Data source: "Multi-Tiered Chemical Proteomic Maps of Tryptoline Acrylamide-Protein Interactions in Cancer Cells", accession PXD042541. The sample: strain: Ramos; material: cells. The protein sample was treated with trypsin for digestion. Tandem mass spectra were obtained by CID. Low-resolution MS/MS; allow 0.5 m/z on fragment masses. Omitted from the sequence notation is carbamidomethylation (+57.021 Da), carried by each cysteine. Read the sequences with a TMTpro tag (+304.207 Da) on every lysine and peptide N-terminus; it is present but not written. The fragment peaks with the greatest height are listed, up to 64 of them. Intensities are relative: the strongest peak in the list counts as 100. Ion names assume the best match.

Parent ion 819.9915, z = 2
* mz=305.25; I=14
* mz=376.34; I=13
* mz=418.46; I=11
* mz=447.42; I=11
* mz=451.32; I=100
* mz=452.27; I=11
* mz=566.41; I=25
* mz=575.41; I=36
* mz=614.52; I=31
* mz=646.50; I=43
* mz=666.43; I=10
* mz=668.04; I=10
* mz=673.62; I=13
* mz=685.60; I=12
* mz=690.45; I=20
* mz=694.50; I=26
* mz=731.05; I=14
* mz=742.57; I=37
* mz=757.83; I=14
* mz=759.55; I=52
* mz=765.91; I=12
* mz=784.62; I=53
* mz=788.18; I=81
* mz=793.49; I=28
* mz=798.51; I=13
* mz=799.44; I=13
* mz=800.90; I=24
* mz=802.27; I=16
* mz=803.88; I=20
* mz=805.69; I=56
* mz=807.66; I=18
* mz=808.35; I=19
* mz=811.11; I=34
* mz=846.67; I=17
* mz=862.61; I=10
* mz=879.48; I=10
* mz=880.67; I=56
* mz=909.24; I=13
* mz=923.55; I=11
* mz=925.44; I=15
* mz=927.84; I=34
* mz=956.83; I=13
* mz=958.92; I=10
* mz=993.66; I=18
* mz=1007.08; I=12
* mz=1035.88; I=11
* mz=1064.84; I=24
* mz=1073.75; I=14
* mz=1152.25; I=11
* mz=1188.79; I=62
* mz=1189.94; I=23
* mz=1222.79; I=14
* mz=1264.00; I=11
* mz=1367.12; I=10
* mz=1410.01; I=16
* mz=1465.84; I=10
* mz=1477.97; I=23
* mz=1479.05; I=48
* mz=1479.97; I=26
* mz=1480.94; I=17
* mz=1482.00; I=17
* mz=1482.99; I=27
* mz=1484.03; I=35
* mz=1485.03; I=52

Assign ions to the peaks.
y1 +K: 451.32
y2 +D: 566.41
y3 +Q: 694.50
y4 +V: 793.49
y5 +S: 880.67
y6 +L: 993.66
y7 +A: 1064.84
b1 +A: 376.34
b2 +A: 447.42
b3 +Q: 575.41
b4 +A: 646.50
b5 +L: 759.55
b6 +S: 846.67
b8 +VQ: 1073.75
b9 +D: 1188.79
y5-H2O: 862.61
b5-NH3: 742.57
precursor-H2O 2+: 811.11
y1 isotope: 452.27
b9 isotope: 1189.94

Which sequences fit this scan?
- AAQALSVQDK | confident, 99%